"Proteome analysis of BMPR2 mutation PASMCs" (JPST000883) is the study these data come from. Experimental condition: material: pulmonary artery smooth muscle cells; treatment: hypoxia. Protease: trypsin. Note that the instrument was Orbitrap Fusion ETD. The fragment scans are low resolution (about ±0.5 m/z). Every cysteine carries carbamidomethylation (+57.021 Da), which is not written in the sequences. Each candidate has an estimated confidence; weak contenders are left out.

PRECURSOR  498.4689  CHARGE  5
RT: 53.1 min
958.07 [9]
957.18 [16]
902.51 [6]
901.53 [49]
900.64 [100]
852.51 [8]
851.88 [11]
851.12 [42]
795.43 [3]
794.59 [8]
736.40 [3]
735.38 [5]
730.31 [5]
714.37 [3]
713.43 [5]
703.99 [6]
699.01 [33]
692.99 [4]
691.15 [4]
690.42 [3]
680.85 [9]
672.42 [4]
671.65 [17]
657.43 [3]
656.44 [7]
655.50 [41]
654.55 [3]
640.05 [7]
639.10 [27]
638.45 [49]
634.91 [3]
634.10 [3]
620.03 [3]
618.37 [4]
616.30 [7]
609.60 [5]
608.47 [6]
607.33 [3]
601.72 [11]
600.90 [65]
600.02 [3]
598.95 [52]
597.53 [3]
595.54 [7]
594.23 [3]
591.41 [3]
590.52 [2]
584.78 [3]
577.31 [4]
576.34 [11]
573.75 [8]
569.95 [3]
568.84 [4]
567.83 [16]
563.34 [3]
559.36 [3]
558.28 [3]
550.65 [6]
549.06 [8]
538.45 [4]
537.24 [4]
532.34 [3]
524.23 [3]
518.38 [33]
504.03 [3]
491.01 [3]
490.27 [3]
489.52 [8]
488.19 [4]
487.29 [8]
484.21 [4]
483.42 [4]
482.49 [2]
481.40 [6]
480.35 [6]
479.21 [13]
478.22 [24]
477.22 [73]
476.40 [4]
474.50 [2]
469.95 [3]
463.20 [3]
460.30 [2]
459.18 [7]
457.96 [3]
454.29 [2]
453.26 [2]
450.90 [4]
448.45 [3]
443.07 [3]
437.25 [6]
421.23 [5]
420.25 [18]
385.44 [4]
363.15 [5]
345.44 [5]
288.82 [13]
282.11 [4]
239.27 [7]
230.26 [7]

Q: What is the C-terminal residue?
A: R (arginine).

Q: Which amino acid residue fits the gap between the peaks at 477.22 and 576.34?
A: The step is 99.12; valine (V) has residue mass 99.07 and matches it.

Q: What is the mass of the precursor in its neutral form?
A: 2487.308 Da, from (m/z − 1.00728) × 5.

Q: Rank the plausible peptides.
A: VLEDSDLKKSDIDEIVLVGGSTR
Confidence: 0.99

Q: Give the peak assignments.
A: 363.15 y3; 420.25 y4; 477.22 y5; 576.34 y6; 288.82 y6++; 901.53 y9; 487.29 b13+++; 851.12 b15++; 567.83 b15+++; 900.64 b16++; 600.90 b16+++; 957.18 b17++; 638.45 b17+++; 671.65 b18+++; 421.23 y4 isotope; 478.22 y5 isotope; 577.31 y6 isotope; 902.51 y9 isotope

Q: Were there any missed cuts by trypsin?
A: n = 2; after K8 and K9.